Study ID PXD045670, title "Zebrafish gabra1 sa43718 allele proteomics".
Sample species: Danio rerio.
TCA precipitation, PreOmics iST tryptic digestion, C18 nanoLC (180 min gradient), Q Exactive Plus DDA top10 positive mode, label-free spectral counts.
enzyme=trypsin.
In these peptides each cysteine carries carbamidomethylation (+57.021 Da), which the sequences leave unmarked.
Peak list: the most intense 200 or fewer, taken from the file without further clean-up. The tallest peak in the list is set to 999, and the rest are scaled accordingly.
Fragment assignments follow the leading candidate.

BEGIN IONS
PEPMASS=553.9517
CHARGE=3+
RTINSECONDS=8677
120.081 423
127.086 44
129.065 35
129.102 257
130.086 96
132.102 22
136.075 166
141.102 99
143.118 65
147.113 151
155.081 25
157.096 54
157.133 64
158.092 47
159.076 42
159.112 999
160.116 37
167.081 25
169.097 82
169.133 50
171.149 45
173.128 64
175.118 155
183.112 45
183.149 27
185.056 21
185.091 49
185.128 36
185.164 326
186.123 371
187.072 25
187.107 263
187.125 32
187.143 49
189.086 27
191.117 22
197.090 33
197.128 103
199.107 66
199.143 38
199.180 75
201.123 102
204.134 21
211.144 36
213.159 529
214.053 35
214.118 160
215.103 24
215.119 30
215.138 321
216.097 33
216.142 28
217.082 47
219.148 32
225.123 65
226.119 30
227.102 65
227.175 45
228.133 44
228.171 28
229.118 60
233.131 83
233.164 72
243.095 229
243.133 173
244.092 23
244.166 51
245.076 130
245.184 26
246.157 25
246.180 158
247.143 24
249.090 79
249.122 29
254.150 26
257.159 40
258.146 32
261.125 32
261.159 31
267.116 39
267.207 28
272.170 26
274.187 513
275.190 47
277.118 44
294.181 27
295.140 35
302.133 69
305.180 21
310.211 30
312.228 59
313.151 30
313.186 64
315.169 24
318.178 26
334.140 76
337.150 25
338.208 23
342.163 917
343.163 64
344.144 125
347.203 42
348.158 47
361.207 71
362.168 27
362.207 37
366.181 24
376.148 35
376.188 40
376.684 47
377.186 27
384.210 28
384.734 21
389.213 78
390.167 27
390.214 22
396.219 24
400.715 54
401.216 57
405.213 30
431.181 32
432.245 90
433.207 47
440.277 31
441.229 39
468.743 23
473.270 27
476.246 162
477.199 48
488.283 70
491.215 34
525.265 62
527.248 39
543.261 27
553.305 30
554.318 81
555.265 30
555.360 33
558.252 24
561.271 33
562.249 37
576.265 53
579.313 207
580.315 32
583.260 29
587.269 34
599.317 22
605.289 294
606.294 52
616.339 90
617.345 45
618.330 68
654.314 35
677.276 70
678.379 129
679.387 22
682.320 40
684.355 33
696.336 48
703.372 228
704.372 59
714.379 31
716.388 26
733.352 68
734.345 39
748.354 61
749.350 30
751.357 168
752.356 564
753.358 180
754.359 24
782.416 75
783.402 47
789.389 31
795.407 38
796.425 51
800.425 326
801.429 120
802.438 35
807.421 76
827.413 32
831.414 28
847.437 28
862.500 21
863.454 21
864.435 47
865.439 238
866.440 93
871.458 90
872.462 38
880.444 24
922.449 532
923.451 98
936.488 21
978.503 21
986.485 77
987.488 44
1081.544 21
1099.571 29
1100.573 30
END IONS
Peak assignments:
  274.187 y(2)
  186.123 a(2)
  800.425 y(7)
  703.372 y(6)
  214.118 b(2)
  175.118 y(1)
  801.429 y(7) isotope
  616.339 y(5)
  871.458 y(8)
  389.213 y(3)
  986.485 y(9)
  782.416 y(7)-H2O
  488.283 y(4)
  313.186 b(3)
  704.372 y(6) isotope
  400.715 y(7)^2
  275.190 y(2) isotope
  158.092 y(1)-NH3
  783.402 y(7)-NH3
  617.345 y(5) isotope
  987.488 y(9) isotope
  257.159 y(2)-NH3
  872.462 y(8) isotope
  802.438 y(7) 2nd isotope
  197.090 b(2)-NH3
  561.271 b(5)
  187.125 a(2) isotope
  1100.573 y(10) isotope
  215.119 b(2) isotope
  1099.571 y(10)
  543.261 b(5)-H2O
  396.219 b(4)-H2O
  599.317 y(5)-NH3
  390.214 y(3) isotope
Match: NVVTM(+15.99)IDAPSQVDVR (99%)
PTMs: oxidation on M5 | Error: +2.1 ppm | Intensity explained: 19% | Bonds covered: 12 of 14 | Precursor neutral mass: 1658.833 Da
Probable second peptide in the scan: SVDEVFADVK (2+), giving y(1) 147.113, b(2) 187.107, y(2) 246.180, b(3) 302.133, y(3) 361.207, y(4) 432.245, y(5) 579.313, y(6) 678.379, b(7) 748.354, y(7) 807.421, y(8) 922.449